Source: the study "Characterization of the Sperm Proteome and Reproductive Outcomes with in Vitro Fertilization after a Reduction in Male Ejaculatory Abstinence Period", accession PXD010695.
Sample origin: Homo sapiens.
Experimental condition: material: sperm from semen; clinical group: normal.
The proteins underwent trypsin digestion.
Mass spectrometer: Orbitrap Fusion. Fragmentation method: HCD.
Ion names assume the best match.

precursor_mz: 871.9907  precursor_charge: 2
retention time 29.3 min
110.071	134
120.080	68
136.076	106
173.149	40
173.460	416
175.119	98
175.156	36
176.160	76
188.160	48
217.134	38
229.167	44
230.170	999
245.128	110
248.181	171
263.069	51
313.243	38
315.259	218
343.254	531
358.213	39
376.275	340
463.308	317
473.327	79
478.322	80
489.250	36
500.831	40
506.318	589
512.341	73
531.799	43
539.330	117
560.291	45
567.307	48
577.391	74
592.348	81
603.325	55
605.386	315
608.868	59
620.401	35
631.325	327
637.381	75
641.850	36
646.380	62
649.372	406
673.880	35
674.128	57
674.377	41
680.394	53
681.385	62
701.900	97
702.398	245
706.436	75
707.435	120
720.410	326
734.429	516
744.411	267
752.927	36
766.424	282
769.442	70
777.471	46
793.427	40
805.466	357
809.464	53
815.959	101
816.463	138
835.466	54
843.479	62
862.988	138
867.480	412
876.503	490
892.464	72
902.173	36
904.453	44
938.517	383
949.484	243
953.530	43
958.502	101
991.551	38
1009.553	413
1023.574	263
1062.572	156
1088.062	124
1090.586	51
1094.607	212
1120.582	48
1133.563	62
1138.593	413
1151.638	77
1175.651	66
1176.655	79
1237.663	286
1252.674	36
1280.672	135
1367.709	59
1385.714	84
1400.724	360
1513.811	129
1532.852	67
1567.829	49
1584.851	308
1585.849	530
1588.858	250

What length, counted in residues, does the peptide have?
12 amino acid residues.

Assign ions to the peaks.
[(230.170, "whole tag"), (506.318, "b_2"), (343.254, "b_1"), (734.429, "b_4"), (876.503, "b_6"), (1009.553, "y_8"), (1138.593, "y_9"), (867.480, "y_6"), (649.372, "y_4"), (938.517, "y_7"), (1400.724, "y_11"), (805.466, "b_5"), (376.275, "y_1"), (720.410, "y_5"), (463.308, "y_2"), (605.386, "b_3"), (1237.663, "y_10"), (1023.574, "b_7"), (702.398, "y_5-H2O"), (315.259, "a_1"), (1094.607, "b_8"), (862.988, "precursor-H2O++"), (1280.672, "b_10"), (136.076, "imm. Y"), (592.348, "y_3"), (478.322, "a_2"), (1151.638, "b_9"), (706.436, "a_4"), (577.391, "a_3"), (120.080, "imm. F"), (1367.709, "b_11"), (1120.582, "y_9-H2O"), (777.471, "a_5"), (991.551, "y_8-H2O"), (1252.674, "a_10")]

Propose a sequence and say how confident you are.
{"[TMT6plex]-LYVEAAFAGESK[TMT6plex]": "near certain"}

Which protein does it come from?
Neprilysin (MME, P08473), residues 426 to 437.

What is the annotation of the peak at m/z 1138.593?
The ion observed at m/z 1138.593 is y_9. It represents the last 9 residues (EAAFAGESK), charge 1+.

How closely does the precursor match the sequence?
m/z (calc) = 871.9901; error = +0.7 ppm.

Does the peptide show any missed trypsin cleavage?
There are none.